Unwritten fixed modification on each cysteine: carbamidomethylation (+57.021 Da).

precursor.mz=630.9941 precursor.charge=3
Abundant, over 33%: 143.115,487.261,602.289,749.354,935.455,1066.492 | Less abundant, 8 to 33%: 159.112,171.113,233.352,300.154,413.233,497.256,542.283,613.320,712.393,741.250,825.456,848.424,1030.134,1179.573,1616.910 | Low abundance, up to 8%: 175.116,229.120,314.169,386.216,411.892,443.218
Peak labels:
143.115: a2
171.113: b2
175.116: y1
229.120: int VE
300.154: b3
314.169: int ELA
386.216: y3
413.233: b4
487.261: y4
602.289: y5
613.320: b6
712.393: b7
749.354: y6
825.456: b8
848.424: y7
935.455: y8
1066.492: y9
1179.573: y10
Candidate: AVELAEVLMSVFDTPNR
Assignment confidence: 0.99
Formula: C83H135N21O27S
Precursor mass error: +2.5 ppm
Backbone bonds with an ion: 13 of 16
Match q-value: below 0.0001
Observed mass: 1889.960 Da
Order not shown by the fragments: A1-V2, A5-E6, P15-N16

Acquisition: Organism: Sordaria macrospora. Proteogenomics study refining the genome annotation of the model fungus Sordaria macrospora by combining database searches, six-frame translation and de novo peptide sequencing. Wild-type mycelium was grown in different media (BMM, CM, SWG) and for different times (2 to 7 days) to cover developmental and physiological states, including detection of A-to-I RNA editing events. The protein sample was treated with trypsin for digestion.